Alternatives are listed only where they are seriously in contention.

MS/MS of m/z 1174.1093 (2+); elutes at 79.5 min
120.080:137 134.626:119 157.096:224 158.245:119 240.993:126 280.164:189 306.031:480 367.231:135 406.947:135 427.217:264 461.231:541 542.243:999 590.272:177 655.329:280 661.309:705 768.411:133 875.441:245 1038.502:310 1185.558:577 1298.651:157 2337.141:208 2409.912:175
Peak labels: 120.08 [F immonium] | 427.22 [internal PSLE] | 461.23 [y4] | 542.24 [internal PSLED] | 590.27 [y5] | 661.31 [y6] | 875.44 [y8] | 1038.50 [y9] | 1185.56 [y10] | 1298.65 [y11]
Possible sequences:
  [-17.0265]-QGLLPSLEDLLFYTIAEGQEK (probable)
Modifications: cyclisation to pyroglutamate on the N-terminus; Molecular formula: C108H167N23O35; Error: +1.9 ppm; Share of listed intensity explained: 64%; Protein match: Glutaminase kidney isoform, mitochondrial (GLS, O94925); Organism: Homo sapiens; Neutral mass: 2346.204 Da; Order not shown by the fragments: Q1-L10, T14-I15, G18-K21

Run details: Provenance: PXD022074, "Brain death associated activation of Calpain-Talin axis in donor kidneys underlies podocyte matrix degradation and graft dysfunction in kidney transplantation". In terms of species, the sample is from Homo sapiens. Conditions of this sample: run type: fraction series; material: kidney cortex biopsy, pooled; fraction: gel slice 12. The proteins underwent trypsin digestion. Note that the instrument was Q Exactive HF.